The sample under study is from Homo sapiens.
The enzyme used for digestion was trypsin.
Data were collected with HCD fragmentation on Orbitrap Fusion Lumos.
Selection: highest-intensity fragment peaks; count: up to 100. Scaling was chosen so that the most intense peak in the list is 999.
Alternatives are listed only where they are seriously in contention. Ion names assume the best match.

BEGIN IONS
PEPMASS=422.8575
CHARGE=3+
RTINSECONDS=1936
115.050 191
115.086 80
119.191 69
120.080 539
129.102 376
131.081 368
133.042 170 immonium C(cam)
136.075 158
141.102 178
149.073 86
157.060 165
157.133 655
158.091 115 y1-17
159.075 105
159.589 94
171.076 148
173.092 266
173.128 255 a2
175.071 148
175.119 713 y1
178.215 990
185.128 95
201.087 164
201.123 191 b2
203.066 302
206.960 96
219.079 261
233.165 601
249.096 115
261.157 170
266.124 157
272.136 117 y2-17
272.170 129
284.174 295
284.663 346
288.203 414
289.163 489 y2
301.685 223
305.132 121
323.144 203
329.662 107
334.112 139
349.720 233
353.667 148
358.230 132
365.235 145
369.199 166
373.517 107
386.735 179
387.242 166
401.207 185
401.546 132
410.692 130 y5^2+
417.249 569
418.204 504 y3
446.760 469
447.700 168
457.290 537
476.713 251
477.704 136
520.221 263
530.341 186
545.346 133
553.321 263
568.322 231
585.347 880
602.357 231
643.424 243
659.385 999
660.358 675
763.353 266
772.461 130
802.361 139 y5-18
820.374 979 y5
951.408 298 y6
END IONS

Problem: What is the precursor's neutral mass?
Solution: The value is 1265.551 Da, the product of (m/z − 1.00728) and 3.

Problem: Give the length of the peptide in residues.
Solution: It contains 9 residues.

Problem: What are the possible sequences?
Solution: ISDMC[+57.0215]K[+114.0429]ENR 0.99